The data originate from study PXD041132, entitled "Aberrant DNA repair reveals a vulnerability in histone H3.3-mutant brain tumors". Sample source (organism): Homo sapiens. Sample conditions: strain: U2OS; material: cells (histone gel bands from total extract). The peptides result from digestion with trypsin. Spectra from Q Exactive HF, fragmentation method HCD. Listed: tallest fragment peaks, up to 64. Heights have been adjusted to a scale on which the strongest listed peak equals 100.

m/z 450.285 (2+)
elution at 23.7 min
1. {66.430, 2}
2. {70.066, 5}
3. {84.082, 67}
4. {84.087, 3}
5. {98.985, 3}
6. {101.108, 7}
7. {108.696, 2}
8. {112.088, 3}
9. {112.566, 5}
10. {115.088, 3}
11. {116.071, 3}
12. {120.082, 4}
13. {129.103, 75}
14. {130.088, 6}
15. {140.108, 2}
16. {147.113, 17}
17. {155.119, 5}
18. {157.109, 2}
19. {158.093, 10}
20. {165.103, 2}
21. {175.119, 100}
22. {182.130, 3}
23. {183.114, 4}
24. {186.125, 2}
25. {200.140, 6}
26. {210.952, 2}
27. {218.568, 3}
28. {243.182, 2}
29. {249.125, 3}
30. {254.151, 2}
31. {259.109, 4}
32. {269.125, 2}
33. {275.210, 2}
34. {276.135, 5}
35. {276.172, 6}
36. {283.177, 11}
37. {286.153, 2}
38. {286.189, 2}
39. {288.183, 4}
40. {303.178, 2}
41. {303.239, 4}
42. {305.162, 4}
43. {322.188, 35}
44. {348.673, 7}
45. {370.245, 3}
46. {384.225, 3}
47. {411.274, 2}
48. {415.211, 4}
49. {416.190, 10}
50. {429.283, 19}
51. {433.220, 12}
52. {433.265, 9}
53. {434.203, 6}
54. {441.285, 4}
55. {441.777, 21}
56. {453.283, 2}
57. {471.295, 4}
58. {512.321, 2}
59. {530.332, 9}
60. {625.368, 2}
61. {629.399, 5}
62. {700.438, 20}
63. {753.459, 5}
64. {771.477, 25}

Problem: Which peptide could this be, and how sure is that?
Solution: KAAVTPGKK (0.99)

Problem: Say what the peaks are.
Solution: y1+ +K 147.113, y2+ +K 275.210, y4+ +PG 429.283, y5+ +T 530.332, y6+ +V 629.399, y7+ +A 700.438, y8+ +A 771.477, b2+ +KA 200.140, b4+ +AV 370.245, b5+ +T 471.295, b7+ +PG 625.368, b8+ +K 753.459, y1-H2O+ 129.103, y1-NH3+ 130.088, y4-H2O+ 411.274, y5-H2O+ 512.321, b2-H2O+ 182.130, b2-NH3+ 183.114, b3-NH3+ 254.151, b5-H2O+ 453.283, a1+ 101.108, a3+ 243.182, p-H2O++ 441.285, p-NH3++ 441.777, internal PGK 283.177, internal TPGK 384.225, imm P 70.066, imm K-NH3 84.082

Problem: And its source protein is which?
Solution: Nucleolin (NCL, P19338), residues 80 to 88.

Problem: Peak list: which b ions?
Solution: b2, b4, b5, b7 and b8.

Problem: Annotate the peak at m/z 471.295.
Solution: The peak at m/z 471.295 comes from b5+, that is, the first 5 residues (KAAVT), charge 1+.

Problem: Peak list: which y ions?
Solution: y1, y2, y4, y5, y6, y7 and y8.